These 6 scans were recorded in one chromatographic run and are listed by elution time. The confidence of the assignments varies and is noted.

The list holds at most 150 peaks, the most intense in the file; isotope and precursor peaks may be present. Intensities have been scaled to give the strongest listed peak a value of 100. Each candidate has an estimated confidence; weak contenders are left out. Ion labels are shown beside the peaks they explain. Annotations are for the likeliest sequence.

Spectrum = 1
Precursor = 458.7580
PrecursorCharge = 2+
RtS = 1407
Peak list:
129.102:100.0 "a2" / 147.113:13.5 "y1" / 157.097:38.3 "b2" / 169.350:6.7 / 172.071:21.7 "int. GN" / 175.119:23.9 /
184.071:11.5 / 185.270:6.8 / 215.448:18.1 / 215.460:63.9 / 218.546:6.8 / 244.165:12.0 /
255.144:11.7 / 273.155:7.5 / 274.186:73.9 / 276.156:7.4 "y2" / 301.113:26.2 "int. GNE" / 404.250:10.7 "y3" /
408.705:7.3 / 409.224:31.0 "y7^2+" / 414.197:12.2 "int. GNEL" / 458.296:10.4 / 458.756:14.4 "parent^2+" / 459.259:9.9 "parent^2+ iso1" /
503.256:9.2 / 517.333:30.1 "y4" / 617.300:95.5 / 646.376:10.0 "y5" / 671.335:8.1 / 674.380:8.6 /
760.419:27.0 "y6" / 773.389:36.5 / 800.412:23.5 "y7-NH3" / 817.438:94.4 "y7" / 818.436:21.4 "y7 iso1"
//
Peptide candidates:
- VGNELKEK (confidence 99%)
Modified residues: none
Theoretical neutral mass: 915.5025 Da
Matched intensity: 54%
Order taken from the database: none

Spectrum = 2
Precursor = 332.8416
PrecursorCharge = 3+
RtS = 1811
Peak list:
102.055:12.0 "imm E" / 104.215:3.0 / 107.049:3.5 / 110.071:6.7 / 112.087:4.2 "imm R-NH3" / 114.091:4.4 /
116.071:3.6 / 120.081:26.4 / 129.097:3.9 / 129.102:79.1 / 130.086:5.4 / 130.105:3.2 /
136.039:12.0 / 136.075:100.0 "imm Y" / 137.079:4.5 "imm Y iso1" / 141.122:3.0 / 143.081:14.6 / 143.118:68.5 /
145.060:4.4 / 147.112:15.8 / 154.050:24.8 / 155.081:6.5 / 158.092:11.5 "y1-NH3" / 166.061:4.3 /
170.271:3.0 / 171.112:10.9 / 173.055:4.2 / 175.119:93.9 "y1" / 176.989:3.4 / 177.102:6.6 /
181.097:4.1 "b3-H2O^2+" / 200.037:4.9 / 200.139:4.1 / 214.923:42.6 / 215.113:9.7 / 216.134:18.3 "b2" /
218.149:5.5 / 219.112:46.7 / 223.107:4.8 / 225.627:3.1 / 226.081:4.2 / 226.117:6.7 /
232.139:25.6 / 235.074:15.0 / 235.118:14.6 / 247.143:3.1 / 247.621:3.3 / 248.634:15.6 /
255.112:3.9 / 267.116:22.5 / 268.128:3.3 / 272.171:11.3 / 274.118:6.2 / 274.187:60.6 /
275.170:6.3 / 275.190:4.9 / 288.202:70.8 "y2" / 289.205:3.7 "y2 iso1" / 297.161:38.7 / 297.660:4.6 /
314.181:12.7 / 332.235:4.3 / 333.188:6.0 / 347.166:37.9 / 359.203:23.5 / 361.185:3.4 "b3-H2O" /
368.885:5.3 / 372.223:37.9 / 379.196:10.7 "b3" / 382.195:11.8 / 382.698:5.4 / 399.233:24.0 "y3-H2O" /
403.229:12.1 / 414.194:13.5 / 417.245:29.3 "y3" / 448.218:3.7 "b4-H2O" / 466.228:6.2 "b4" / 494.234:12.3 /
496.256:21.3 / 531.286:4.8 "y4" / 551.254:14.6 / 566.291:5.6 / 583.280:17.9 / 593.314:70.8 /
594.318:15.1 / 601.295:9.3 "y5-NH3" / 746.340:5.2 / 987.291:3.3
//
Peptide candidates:
- SKYSNELR (confidence 95%)
Modified residues: none
Theoretical neutral mass: 995.5036 Da
Matched intensity: 29%
Order taken from the database: S1-K2

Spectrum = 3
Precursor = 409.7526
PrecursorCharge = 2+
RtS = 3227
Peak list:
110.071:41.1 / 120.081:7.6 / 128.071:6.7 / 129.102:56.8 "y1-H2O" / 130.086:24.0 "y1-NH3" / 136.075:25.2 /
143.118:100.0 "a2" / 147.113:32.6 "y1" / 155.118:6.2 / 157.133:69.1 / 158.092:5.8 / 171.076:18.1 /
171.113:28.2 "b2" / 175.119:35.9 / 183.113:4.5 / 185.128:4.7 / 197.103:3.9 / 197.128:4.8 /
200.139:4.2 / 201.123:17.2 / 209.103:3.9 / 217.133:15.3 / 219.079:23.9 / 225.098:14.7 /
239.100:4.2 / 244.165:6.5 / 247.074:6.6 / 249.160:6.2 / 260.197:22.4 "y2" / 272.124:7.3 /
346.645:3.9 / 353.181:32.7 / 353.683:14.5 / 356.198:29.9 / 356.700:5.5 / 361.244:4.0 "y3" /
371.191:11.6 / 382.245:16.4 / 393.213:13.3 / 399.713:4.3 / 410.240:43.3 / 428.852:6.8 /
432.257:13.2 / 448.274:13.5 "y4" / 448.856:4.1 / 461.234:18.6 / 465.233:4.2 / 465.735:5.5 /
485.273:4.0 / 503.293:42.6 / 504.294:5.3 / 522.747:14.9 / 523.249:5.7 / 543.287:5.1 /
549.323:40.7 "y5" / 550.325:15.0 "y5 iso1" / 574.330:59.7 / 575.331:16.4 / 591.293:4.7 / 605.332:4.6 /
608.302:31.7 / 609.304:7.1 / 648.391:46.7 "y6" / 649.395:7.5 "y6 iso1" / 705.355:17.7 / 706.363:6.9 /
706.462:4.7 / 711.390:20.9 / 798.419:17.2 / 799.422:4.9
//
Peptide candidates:
- GLVTSTIK (confidence 95%)
Modified residues: none
Theoretical neutral mass: 817.4909 Da
Matched intensity: 32%
Order taken from the database: G1-L2

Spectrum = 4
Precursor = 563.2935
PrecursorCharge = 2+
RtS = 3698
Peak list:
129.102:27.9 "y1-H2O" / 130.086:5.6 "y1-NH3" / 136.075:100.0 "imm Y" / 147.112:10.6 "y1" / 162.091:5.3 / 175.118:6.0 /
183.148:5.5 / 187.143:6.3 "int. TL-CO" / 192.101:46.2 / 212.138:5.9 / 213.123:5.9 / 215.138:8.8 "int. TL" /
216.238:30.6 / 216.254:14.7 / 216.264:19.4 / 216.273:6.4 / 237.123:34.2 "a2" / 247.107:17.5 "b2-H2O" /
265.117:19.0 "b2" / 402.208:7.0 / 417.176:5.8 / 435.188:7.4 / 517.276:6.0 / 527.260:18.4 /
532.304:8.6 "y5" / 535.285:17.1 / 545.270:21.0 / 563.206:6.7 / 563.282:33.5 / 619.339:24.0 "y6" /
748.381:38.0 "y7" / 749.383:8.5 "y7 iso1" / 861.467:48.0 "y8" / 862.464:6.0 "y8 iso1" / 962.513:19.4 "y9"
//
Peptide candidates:
- YTLESANSLK (confidence 99%)
Modified residues: none
Theoretical neutral mass: 1124.5714 Da
Matched intensity: 59%
Order taken from the database: A6-L9

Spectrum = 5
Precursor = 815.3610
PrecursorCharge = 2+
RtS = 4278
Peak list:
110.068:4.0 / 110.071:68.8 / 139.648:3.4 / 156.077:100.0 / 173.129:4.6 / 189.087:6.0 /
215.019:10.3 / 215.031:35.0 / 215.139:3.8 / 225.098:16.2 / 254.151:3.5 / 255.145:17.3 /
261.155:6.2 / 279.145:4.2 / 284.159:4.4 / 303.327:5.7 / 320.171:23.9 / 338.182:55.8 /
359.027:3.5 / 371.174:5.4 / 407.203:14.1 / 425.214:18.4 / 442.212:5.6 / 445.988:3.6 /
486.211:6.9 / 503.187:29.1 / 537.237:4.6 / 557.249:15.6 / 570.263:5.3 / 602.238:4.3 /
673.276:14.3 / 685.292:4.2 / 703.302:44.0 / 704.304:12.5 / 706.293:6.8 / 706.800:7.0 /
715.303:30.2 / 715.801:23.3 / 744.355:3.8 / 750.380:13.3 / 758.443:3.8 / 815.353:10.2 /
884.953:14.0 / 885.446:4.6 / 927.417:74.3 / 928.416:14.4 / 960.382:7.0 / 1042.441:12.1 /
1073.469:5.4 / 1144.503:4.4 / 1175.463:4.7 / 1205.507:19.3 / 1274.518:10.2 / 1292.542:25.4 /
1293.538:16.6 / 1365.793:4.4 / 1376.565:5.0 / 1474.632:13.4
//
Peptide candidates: unidentified

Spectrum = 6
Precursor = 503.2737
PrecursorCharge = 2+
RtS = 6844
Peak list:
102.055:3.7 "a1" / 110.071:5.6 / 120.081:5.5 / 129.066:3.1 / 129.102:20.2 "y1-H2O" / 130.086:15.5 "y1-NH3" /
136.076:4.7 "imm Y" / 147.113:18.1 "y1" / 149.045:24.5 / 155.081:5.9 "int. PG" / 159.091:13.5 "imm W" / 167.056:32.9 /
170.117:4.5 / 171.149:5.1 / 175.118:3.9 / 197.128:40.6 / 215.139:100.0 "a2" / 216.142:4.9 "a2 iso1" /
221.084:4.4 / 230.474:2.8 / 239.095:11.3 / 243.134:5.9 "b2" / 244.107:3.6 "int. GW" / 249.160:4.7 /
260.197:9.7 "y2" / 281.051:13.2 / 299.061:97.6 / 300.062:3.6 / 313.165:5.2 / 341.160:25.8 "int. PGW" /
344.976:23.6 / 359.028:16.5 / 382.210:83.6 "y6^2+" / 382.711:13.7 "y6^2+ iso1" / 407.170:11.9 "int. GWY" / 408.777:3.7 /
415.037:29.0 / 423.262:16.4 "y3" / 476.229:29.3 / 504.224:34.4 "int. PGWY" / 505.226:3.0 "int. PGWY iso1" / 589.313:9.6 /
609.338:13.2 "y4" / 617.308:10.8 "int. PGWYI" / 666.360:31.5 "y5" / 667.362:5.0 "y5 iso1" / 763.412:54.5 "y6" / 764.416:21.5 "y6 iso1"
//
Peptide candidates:
- ELPGWYIK (confidence 98%)
Modified residues: none
Theoretical neutral mass: 1004.5331 Da
Matched intensity: 58%
Order taken from the database: E1-L2

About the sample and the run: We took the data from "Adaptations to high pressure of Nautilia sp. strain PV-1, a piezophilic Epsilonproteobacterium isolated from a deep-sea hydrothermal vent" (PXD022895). The sample under study is from Nautilia sp. PV-1. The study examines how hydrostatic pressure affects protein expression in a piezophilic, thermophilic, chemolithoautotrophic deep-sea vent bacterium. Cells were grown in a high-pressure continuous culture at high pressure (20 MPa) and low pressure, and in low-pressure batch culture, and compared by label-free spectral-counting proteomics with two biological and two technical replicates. Sample conditions: strain: PV-1; material: cells; genome: NZ_CP026530. Digestion: trypsin. Instrument used: Q Exactive HF.